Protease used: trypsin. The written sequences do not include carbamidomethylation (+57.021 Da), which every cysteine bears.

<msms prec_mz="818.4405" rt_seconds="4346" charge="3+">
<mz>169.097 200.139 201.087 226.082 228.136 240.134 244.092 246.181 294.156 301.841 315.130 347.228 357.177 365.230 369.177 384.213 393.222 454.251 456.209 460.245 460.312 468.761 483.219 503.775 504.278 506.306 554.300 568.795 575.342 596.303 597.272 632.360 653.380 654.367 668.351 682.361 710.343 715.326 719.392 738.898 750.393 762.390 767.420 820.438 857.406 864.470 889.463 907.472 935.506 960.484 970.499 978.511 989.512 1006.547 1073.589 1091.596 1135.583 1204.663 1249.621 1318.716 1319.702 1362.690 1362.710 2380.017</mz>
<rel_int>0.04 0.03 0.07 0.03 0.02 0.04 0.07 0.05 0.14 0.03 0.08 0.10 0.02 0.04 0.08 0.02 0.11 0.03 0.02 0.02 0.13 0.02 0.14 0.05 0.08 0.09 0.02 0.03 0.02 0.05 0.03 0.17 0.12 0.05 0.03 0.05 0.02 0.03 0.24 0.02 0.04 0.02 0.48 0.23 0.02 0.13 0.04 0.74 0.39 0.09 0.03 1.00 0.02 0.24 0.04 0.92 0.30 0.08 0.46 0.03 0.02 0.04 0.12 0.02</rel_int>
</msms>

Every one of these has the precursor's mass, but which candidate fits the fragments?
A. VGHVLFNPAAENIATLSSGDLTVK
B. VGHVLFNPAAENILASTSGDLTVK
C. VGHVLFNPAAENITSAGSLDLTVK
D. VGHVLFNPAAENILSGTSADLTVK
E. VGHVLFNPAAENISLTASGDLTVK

Candidate B.

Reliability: 0.99
Annotation: 169.097 internal PA | 201.087 internal AE | 226.082 internal EN-H2O | 240.134 internal PAA | 244.092 internal EN | 246.181 y2 | 294.156 b3 | 315.130 internal AEN | 347.228 y3 | 357.177 internal ENI | 365.230 a4 | 369.177 internal PAAE | 384.213 b7++ | 393.222 b4 | 460.312 y4 | 483.219 internal PAAEN | 503.775 b10++ | 506.306 b5 | 575.342 y5 | 596.303 internal PAAENI | 632.360 y6 | 653.380 b6 | 719.392 y7 | 750.393 b7-NH3 | 767.420 b7 | 820.438 y8 | 864.470 b8 | 889.463 y9-H2O | 907.472 y9 | 935.506 b9 | 978.511 y10 | 989.512 b10-NH3 | 1006.547 b10 | 1073.589 y11-H2O | 1091.596 y11 | 1135.583 b11 | 1204.663 y12 | 1249.621 b12 | 1318.716 y13 | 1362.710 b13